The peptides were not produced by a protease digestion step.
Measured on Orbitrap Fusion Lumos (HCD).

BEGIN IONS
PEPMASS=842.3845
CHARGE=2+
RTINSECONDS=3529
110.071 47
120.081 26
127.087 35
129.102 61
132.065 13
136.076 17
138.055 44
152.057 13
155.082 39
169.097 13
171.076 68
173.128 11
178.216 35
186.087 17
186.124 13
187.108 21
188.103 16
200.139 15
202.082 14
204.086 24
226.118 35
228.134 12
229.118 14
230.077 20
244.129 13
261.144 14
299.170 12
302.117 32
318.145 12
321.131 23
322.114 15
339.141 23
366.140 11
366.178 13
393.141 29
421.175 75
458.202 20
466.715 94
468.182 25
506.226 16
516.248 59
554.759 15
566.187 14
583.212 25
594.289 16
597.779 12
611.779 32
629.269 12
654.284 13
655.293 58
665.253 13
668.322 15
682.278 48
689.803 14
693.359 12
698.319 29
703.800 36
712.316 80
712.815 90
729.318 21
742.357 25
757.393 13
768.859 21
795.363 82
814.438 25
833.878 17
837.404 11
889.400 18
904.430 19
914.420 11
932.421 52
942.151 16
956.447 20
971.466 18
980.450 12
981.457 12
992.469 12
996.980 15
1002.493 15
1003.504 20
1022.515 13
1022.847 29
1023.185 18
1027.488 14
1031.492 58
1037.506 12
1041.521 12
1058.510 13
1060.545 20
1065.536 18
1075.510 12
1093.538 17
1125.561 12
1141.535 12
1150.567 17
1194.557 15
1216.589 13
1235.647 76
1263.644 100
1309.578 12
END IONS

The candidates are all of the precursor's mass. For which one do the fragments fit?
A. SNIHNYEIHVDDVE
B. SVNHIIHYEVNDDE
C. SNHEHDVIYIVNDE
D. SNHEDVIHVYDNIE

Candidate D. Matched ions (b and y): 5 for A, 3 for B, 7 for C and 20 for D.

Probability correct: 99%
Annotated peaks:
466.715 → b_8 2+
712.815 → b_12 2+ M+1
795.363 → b_7
712.316 → b_12 2+
516.248 → b_9 2+
655.293 → b_11 2+
1031.492 → b_9
932.421 → b_8
682.278 → b_6
110.071 → imm H
703.800 → b_12-NH3 2+
393.141 → internal-YDN
468.182 → b_4
583.212 → b_5
339.141 → b_3
321.131 → b_3-H2O
768.859 → b_13 2+
458.202 → b_8-NH3 2+
904.430 → a_8
889.400 → y_7
136.076 → imm Y
833.878 → precursor-NH3 2+
506.226 → internal-YDNI
1002.493 → y_8
322.114 → b_3-NH3
1194.557 → b_10
566.187 → b_5-NH3
202.082 → b_2
261.144 → y_2
1216.589 → y_10
665.253 → b_6-NH3
654.284 → a_6
597.779 → b_10 2+
1309.578 → b_11
914.420 → b_8-H2O